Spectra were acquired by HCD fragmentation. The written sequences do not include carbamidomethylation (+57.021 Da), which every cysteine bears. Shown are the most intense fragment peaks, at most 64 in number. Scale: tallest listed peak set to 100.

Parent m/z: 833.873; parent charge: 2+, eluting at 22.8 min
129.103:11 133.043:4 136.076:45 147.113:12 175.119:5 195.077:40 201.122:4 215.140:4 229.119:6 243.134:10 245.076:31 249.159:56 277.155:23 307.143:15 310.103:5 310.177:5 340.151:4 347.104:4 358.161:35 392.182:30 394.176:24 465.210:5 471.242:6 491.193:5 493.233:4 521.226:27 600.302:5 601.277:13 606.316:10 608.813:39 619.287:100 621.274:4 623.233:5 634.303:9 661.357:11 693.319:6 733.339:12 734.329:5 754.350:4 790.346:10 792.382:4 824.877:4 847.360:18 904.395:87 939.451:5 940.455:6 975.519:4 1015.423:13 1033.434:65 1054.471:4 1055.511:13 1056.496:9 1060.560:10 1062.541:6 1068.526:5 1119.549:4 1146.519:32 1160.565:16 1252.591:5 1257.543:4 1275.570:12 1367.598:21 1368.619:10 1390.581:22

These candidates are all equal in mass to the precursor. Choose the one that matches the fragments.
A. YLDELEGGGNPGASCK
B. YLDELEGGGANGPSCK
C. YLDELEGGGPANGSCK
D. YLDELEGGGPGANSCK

A = YLDELEGGGNPGASCK.

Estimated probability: 0.99
Marked peaks: 129.103 -> y1-H2O, 133.043 -> imm. C(cam), 136.076 -> imm. Y, 147.113 -> y1, 201.122 -> internal LD-CO, 215.140 -> internal EL-CO, 229.119 -> internal LD, 243.134 -> internal EL, 245.076 -> internal DE, 249.159 -> a2, 277.155 -> b2, 307.143 -> y2, 340.151 -> internal LDE-H2O, 358.161 -> internal LDE, 392.182 -> b3, 394.176 -> y3, 465.210 -> y4, 471.242 -> internal LDEL, 521.226 -> b4, 601.277 -> y6-H2O, 606.316 -> a5, 619.287 -> y6, 634.303 -> b5, 733.339 -> y7, 790.346 -> y8, 824.877 -> parent-H2O^2, 847.360 -> y9, 904.395 -> y10, 1015.423 -> y11-H2O, 1033.434 -> y11, 1146.519 -> y12, 1257.543 -> y13-H2O, 1275.570 -> y13, 1390.581 -> y14